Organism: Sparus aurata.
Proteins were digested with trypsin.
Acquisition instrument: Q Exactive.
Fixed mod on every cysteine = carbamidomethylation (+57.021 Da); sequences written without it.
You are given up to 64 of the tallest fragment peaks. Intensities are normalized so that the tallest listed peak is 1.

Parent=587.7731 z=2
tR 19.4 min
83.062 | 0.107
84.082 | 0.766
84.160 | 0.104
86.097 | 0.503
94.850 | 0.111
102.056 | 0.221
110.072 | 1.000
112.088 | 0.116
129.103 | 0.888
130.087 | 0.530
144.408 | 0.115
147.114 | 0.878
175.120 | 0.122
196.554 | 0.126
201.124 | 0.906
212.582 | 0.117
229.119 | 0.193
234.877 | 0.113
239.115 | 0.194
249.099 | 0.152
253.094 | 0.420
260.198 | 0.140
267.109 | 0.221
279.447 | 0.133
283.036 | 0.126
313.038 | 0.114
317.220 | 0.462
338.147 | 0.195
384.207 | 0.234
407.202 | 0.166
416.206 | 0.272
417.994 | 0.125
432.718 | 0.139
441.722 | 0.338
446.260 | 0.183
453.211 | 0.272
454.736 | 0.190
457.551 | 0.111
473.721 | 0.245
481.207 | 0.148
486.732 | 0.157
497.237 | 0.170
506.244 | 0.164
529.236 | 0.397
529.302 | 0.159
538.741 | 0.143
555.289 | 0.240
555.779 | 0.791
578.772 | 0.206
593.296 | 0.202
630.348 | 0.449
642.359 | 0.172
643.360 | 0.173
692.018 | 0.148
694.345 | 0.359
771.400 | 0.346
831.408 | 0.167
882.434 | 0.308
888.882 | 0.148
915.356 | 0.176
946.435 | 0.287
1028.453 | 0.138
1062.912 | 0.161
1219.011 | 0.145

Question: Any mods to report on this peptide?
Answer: Yes. Reportable: oxidation on M6.

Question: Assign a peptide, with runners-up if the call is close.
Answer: VEDHTM[Oxidation]EGLK
Probability: 0.99

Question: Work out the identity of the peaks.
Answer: 110.072 [immonium H] | 201.124 [a2] | 129.103 [y1-H2O] | 147.114 [y1] | 555.779 [p-CH4SO++] | 84.082 [immonium K-NH3] | 130.087 [y1-NH3] | 86.097 [immonium L/I] | 317.220 [y3] | 630.348 [y6-CH4SO] | 253.094 [internal DH] | 529.236 [y9-H2O++] | 694.345 [y6] | 441.722 [y8-CH4SO++] | 882.434 [y8-CH4SO] | 946.435 [y8] | 416.206 [y7++] | 453.211 [a4] | 473.721 [y8++] | 384.207 [y7-CH4SO++] | 102.056 [immonium E] | 578.772 [p-H2O++] | 593.296 [y5] | 239.115 [internal HT] | 229.119 [b2] | 446.260 [y4] | 915.356 [b8] | 831.408 [y7] | 407.202 [y7-H2O++] | 529.302 [y5-CH4SO] | 481.207 [b4] | 260.198 [y2]

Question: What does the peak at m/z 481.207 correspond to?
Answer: The signal at m/z 481.207 corresponds to b4, namely the first 4 residues (VEDH), charge 1+.

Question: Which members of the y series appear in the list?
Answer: y1, y2, y3, y4, y5, y6, y7 and y8.

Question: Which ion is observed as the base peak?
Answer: At m/z 110.072 the ion is immonium H, which denotes the immonium ion of histidine.